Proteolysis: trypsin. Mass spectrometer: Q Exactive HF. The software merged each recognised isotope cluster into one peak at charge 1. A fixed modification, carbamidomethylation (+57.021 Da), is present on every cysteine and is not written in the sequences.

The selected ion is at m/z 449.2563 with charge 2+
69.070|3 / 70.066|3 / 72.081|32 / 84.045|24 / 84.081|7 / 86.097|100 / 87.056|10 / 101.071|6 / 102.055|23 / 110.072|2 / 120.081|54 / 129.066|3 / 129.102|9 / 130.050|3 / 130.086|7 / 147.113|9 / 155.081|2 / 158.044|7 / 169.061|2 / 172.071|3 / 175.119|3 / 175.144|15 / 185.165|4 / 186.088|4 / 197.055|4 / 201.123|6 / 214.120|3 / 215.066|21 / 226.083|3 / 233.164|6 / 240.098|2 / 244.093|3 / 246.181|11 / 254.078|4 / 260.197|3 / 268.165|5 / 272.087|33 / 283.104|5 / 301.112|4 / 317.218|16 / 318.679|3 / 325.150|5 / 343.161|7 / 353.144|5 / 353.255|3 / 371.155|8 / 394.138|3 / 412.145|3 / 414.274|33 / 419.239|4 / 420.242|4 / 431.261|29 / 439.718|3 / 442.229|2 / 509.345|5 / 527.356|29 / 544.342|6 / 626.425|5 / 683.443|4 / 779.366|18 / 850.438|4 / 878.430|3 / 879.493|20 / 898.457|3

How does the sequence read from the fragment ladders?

For precursor m/z 449.2563 and charge 2+: neutral mass 896.498 Da.

The y series goes from the C-terminus, and its starting value is water plus a proton (19.018):
y1 147.113: +128.095 = K
y2 260.197: +113.084 = L/I
y3 317.218: +57.021 = G
y4 414.274: +97.056 = P
y5 527.356: +113.082 = L/I
y6 626.425: +99.069 = V
y7 683.443: +57.018 = G
The gap from the last y ion to the whole peptide (MH+) is 214.06, which corresponds to a gap, left open

b ladder as read from the N-terminus, with a proton (1.007) as the base:
b1 158.044: +157.037 = E with the terminal +27.99
b2 215.066: +57.022 = G
b3 272.087: +57.021 = G
b4 371.155: +99.068 = V

We match the spectrum to (fo)-EGGVLPGIK, calculated mass 896.497 Da. The masses do not tell L from I, so that choice is not read from the ladders.

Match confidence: 85%
Assignments: 70.066 = imm. P, 72.081 = imm. V, 84.045 = imm. E-H2O, 84.081 = imm. K-NH3, 86.097 = imm. L/I, 102.055 = imm. E, 129.102 = y1-H2O, 130.050 = a1, 130.086 = y1-NH3, 147.113 = y1, 155.081 = internal-PG, 158.044 = b1, 197.055 = b2-H2O, 214.120 = internal-GGV, 215.066 = b2, 244.093 = a3, 254.078 = b3-H2O, 260.197 = y2, 268.165 = internal-LPG, 272.087 = b3, 317.218 = y3, 343.161 = a4, 353.144 = b4-H2O, 371.155 = b4, 414.274 = y4, 527.356 = y5, 626.425 = y6, 683.443 = y7